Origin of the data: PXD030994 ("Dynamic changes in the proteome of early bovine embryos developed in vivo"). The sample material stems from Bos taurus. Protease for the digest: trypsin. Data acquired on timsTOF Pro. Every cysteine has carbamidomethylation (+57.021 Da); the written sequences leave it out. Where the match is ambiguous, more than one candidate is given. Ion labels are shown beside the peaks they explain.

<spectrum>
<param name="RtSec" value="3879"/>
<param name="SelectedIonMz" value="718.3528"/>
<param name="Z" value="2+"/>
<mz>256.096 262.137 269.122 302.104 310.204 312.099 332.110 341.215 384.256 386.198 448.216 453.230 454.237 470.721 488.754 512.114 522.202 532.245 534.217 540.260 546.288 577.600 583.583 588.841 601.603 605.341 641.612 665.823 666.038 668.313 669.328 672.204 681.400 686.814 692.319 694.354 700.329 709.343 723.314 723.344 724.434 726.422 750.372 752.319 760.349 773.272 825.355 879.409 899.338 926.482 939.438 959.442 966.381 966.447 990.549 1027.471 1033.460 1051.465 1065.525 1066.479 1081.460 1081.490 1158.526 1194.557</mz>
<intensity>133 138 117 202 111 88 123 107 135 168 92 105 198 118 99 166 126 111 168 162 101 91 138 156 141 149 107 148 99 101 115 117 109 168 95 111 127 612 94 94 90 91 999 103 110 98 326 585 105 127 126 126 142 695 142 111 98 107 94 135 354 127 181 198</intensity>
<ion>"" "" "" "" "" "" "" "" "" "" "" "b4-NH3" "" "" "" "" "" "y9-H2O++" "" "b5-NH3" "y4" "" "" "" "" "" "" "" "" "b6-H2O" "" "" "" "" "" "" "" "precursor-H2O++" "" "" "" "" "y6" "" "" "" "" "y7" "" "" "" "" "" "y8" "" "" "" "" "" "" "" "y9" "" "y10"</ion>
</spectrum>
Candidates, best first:
  QLLDSEGFLEER | near certain
Elemental formula: C62H98N16O23; Theoretical neutral mass: 1434.6991 Da; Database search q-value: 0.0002; From protein: TBC1 domain family member 9B (TBC1D9B, A7MBG5); Location: 251-262; Measured neutral mass: 1434.691 Da